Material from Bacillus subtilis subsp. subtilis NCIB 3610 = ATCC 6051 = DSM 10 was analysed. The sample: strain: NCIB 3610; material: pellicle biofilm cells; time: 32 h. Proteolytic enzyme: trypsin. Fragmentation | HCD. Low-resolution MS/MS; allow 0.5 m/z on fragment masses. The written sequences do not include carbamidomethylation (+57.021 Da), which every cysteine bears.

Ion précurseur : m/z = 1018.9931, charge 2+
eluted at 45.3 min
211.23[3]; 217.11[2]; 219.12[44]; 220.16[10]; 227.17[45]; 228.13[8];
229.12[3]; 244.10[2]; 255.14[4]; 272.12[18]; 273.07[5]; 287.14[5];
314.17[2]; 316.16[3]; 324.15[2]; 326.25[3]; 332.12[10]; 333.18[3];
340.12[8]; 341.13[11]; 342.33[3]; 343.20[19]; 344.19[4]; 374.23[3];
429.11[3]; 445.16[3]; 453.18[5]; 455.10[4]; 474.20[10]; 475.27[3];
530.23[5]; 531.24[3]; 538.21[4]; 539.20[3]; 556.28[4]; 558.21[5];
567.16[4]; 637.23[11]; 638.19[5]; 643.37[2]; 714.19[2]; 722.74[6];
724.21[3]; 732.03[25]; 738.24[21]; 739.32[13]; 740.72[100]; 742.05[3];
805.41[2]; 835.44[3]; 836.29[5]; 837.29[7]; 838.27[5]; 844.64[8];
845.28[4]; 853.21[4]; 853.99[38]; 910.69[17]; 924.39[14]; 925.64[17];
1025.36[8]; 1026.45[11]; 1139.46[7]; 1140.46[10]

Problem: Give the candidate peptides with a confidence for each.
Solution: FALPEPENNTSVTYMAPR
Assignment confidence: 99%

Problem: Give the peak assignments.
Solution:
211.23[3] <?>; 217.11[2] <?>; 219.12[44] <b2>; 220.16[10] <?>; 227.17[45] <?>; 228.13[8] <?>;
229.12[3] <?>; 244.10[2] <?>; 255.14[4] <y2-NH3>; 272.12[18] <y2>; 273.07[5] <?>; 287.14[5] <?>;
314.17[2] <b3-H2O>; 316.16[3] <?>; 324.15[2] <?>; 326.25[3] <?>; 332.12[10] <b3>; 333.18[3] <?>;
340.12[8] <?>; 341.13[11] <?>; 342.33[3] <?>; 343.20[19] <y3>; 344.19[4] <?>; 374.23[3] <?>;
429.11[3] <b4>; 445.16[3] <?>; 453.18[5] <?>; 455.10[4] <?>; 474.20[10] <y4>; 475.27[3] <y4 13C>;
530.23[5] <a5>; 531.24[3] <?>; 538.21[4] <?>; 539.20[3] <?>; 556.28[4] <?>; 558.21[5] <b5>;
567.16[4] <?>; 637.23[11] <y5 or b6-H2O>; 638.19[5] <?>; 643.37[2] <?>; 714.19[2] <?>; 722.74[6] <?>;
724.21[3] <?>; 732.03[25] <?>; 738.24[21] <y6>; 739.32[13] <?>; 740.72[100] <y13++>; 742.05[3] <?>;
805.41[2] <?>; 835.44[3] <?>; 836.29[5] <?>; 837.29[7] <y7>; 838.27[5] <y7 13C>; 844.64[8] <?>;
845.28[4] <?>; 853.21[4] <?>; 853.99[38] <?>; 910.69[17] <?>; 924.39[14] <y8>; 925.64[17] <?>;
1025.36[8] <y9>; 1026.45[11] <?>; 1139.46[7] <y10>; 1140.46[10] <?>

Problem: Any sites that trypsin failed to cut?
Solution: The peptide contains none.

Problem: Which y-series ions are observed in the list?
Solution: y2, y3, y4, y6, y7, y8, y9, y10 and y13.

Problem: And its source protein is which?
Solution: Plipastatin synthase subunit B (ppsB, P39846), residues 950 to 967.